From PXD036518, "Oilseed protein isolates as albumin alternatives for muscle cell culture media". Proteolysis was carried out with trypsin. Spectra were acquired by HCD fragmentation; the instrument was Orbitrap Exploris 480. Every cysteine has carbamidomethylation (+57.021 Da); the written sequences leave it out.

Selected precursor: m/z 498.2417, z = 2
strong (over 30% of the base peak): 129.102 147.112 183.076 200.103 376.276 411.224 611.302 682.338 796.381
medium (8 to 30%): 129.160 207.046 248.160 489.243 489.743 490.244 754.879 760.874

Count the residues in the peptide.
Residues: 9.

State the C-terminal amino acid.
It is lysine (K).

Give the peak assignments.
147.112: y1+ +K | 248.160: y2+ +T | 411.224: y3+ +Y | 611.302: y5+ +AE | 682.338: y6+ +A | 796.381: y7+ +N | 200.103: b2+ +AQ | 129.102: y1-H2O+ | 183.076: b2-NH3+

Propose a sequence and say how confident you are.
AQNAAEYTK (0.99)

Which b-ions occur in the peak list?
b2.

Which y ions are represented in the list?
y1, y2, y3, y5, y6 and y7.